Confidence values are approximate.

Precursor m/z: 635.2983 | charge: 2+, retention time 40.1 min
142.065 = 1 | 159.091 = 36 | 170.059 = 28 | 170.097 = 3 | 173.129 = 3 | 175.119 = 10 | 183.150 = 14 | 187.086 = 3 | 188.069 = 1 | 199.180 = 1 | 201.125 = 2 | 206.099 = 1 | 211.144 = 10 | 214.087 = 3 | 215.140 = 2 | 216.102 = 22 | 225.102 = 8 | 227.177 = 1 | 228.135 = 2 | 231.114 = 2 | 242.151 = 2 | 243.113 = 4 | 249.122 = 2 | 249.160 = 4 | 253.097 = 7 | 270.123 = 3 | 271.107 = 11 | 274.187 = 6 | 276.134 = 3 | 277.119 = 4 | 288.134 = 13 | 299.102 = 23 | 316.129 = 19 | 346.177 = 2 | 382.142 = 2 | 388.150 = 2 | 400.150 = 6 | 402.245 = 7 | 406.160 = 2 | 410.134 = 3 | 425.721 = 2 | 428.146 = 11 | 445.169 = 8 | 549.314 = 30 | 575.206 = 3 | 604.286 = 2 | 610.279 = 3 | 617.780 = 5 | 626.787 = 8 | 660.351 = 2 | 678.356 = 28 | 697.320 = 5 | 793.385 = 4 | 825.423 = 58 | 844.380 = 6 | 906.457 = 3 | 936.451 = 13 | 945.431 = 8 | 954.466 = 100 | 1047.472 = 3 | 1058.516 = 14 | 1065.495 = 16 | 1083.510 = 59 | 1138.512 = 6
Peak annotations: 175.119 is y1+ | 274.187 is y2+ | 402.245 is y3+ | 549.314 is y4+ | 678.356 is y5+ | 825.423 is y6+ | 954.466 is y7+ | 1083.510 is y8+ | 316.129 is b2+ | 445.169 is b3+ | 660.351 is y5-H2O+ | 936.451 is y7-H2O+ | 1065.495 is y8-H2O+ | 288.134 is a2+ | 626.787 is precursor-NH3++ | 228.135 is internal QV | 249.122 is internal EF-CO | 276.134 is internal FQ | 277.119 is internal EF | 388.150 is internal EEF-H2O | 406.160 is internal EEF | 159.091 is imm(W)
Ranking: {"WEEFEFQVR": "very high"}
Modified residues: none; Monoisotopic mass: 1268.5826 Da; Precursor mass error: -0.4 ppm; Matched intensity: 63%; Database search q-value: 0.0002; Order not fixed by the main ion series: none

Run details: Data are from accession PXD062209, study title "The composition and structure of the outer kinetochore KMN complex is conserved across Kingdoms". The sample derives from Arabidopsis thaliana. The sample: material: cell suspension culture; extract: GSrhino affinity purification, on-bead digest. Peptides were generated by digestion with trypsin. Run on Q Exactive.